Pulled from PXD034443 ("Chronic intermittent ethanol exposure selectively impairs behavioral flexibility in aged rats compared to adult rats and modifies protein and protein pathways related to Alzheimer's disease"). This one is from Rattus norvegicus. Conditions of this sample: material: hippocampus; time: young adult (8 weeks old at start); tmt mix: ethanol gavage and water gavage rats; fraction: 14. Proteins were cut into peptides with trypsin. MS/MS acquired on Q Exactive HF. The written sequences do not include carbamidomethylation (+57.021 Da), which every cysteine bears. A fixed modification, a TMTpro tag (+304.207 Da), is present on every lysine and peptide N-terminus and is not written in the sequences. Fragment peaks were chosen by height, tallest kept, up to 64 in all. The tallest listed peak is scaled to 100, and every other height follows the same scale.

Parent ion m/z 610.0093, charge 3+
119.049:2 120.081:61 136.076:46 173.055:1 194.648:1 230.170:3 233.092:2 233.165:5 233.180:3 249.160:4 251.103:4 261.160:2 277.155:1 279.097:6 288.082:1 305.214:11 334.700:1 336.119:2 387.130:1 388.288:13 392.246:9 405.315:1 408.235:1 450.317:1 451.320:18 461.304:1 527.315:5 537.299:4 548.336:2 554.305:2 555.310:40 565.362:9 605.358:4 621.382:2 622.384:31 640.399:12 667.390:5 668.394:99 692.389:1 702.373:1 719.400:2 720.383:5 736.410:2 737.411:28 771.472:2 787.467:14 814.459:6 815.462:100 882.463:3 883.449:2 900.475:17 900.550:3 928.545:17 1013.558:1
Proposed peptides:
- SYIFIYDGNK, probability 99%
Mods: only the fixed ones; Chemical formula: C74[13C]14H132N14[15N]4O23; Explained intensity: 92%; Cleavages seen: 9 of 9; Protein's organism: Rattus norvegicus; Measured neutral mass: 1827.006 Da; Stretches of unproven order: none
Assigned peaks: 815.46 is b4, 668.39 is b3, 120.08 is immonium F, 136.08 is immonium Y, 555.31 is b2, 622.38 is y3, 737.41 is y4, 451.32 is y1, 900.48 is y5, 928.55 is b5, 787.47 is a4, 640.40 is a3, 305.21 is tag ion, 565.36 is y2, 392.25 is b1, 279.10 is int YD, 233.17 is int IF-CO, 527.32 is a2, 720.38 is y4-NH3, 605.36 is y3-NH3, 251.10 is int YD-CO, 537.30 is b2-H2O, 249.16 is int YI-CO, 882.46 is y5-H2O, 900.55 is a5, 548.34 is y2-NH3, 883.45 is y5-NH3, 719.40 is y4-H2O, 261.16 is int IF, 336.12 is int YDG, 1013.56 is y6, 173.06 is int DG, 277.16 is int YI